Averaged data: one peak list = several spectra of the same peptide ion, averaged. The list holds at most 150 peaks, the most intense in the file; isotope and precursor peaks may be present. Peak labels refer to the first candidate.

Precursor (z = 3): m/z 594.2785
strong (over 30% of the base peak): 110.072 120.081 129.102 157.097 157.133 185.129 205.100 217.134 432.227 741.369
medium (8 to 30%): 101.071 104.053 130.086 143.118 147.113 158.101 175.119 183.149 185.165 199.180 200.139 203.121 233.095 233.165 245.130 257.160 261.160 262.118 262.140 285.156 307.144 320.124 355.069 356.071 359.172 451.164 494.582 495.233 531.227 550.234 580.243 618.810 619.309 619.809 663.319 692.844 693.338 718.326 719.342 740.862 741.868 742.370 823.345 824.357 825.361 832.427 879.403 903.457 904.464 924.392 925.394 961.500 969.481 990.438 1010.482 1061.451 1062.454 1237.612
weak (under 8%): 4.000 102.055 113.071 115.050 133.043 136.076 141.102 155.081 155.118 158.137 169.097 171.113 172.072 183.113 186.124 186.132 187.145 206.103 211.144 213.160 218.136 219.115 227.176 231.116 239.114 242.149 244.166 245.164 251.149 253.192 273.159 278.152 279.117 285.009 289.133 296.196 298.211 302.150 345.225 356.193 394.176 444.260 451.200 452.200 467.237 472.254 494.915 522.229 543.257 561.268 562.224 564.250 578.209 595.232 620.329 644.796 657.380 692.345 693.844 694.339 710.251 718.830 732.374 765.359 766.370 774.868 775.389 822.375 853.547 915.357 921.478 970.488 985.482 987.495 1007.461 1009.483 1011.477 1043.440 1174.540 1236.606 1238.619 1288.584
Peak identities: 823.35 (y6), 924.39 (y7 +T), 1061.45 (y8 +H), 531.23 (y8++), 1174.54 (y9 +I), 1288.58 (y10 +N), 644.80 (y10++), 718.33 (y11++ +F), 774.87 (y12++ +L), 233.10 (b2 +TM), 578.21 (y4-NH3), 1043.44 (y8-H2O), 522.23 (y8-H2O++), 205.10 (a2), 104.05 (imm M), 110.07 (imm H), 120.08 (imm F), 206.10 (a2 isotope), 718.83 (y11++ isotope), 719.34 (y11++ 2nd isotope), 925.39 (y7 isotope), 1062.45 (y8 isotope)
Best candidate: TMLFNIHTLDWDDK[+31.9898] (secure, 99%)
Modifications: dioxidation on K14 | Formula: C79H117N19O26S | Matched intensity: 21% | Bond coverage: 7 of 13 | Organism: Escherichia coli | Residues whose order the peaks leave open: T1-M2, L9-K14

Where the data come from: The sample analysed here came from Escherichia coli. Note that fragmentation was by HCD.